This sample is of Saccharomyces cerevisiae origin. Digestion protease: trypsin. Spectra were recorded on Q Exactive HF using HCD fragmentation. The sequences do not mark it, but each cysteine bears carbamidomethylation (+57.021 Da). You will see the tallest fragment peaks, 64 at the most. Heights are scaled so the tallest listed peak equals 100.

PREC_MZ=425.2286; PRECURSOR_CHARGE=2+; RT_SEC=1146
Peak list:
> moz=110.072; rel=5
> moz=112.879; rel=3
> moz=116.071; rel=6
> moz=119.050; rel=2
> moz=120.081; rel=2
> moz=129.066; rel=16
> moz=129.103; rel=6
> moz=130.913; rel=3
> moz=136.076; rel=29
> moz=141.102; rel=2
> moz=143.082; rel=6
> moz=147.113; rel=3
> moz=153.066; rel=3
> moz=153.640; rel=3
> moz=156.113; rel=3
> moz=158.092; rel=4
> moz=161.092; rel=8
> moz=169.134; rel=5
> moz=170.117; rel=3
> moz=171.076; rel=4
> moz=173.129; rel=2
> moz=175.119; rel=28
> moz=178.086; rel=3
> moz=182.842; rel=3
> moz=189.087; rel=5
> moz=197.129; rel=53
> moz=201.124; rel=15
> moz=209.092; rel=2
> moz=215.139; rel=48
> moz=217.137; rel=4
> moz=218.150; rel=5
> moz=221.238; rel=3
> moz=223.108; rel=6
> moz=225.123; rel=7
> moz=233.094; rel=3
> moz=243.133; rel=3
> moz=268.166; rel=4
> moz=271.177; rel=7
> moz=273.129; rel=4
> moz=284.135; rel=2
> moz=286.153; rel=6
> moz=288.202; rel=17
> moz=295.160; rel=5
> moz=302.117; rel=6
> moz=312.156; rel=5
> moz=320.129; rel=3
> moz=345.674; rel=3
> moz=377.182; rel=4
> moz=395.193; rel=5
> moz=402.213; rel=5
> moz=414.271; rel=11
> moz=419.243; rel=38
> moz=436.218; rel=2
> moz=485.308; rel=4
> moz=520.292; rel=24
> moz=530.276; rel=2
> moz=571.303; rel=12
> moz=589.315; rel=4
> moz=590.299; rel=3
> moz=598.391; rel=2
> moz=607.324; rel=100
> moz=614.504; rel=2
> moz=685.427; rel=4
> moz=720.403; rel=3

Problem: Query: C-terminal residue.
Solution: Arginine, R.

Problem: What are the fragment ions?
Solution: 158.092 [y1-17]; 161.092 [int ST-28]; 171.076 [int ST-18]; 173.129 [int IS-28]; 175.119 [y1]; 189.087 [int ST]; 201.124 [int IS]; 215.139 [a2]; 225.123 [b2-18]; 233.094 [int TM]; 243.133 [b2]; 271.177 [y2-17]; 288.202 [y2]; 295.160 [y5-18^2+]; 302.117 [int STM-18]; 312.156 [b3-18]; 320.129 [int STM]; 402.213 [y3-17]; 419.243 [y3]; 520.292 [y4]; 589.315 [y5-18]; 590.299 [y5-17]; 607.324 [y5]; 720.403 [y6]

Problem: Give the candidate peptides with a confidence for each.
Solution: EISTMIR
Match confidence: 99%
Could also be: none

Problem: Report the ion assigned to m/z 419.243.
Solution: That peak, m/z 419.243, is y3: the last 3 residues (MIR), charge 1+.

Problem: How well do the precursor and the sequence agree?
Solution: Referenced to the computed m/z of 425.2286, the error is +0.1 ppm.

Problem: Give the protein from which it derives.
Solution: Pyruvate decarboxylase isozyme 2 (PDC5, P16467), residues 453 to 459 (shared; other genes: 2).